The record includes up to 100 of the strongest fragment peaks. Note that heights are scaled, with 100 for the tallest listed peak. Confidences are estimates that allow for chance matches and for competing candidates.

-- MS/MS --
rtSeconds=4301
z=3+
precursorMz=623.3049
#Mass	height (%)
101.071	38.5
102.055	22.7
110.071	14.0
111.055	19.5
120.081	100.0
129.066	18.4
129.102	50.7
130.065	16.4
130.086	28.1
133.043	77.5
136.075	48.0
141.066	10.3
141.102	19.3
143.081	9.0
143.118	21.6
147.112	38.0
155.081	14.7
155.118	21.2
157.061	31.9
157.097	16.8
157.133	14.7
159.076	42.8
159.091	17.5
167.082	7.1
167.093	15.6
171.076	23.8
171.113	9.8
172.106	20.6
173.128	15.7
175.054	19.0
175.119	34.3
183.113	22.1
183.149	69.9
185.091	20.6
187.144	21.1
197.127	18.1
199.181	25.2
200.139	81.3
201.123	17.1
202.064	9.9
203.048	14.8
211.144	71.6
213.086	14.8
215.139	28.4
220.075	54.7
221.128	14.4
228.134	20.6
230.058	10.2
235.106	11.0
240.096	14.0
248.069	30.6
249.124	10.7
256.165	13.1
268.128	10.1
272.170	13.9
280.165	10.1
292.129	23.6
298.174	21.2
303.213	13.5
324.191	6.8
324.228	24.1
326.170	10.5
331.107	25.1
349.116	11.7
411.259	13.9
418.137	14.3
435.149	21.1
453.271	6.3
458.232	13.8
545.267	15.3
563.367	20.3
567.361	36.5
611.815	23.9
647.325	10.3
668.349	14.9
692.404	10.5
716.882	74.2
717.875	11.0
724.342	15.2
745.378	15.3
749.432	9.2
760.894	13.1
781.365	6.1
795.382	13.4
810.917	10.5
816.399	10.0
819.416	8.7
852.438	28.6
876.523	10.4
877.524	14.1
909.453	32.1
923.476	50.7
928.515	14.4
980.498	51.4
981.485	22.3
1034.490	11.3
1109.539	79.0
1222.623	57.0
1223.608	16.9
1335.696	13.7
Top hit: C(cam)STSPLLE(cam)AC(cam)EFLRK (0.50) / C(cam)STSPLLEAC(cam)E(cam)FLRK (0.20)
The peaks do not settle the modification site.
Precursor neutral mass: 1866.893 Da
Peak identities (top candidate):
147.112 y(1)
303.213 y(2)
563.367 y(4)
692.404 y(5)
852.438 y(6)
923.476 y(7)
1109.539 y(8)
1222.623 y(9)
611.815 y(9)^2+
1335.696 y(10)
668.349 y(10)^2+
716.882 y(11)^2+
810.917 y(13)^2+
248.069 b(2)
349.116 b(3)
129.102 y(1)-H2O
130.086 y(1)-NH3
200.139 y(3)-NH3^2+
230.058 b(2)-H2O
331.107 b(3)-H2O
418.137 b(4)-H2O
133.043 a(1)
220.075 a(2)
280.165 SPL-H2O internal
298.174 SPL internal
324.228 PLL internal
411.259 SPLL internal
102.055 imm. E
120.081 imm. F

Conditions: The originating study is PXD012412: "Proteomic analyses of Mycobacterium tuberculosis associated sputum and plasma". The study's record names Mycobacterium tuberculosis and Homo sapiens. Conditions of this sample: extract: FASP tryptic digest. Digestion was done with trypsin. Instrument used: Q Exactive. Fragmentation used: HCD.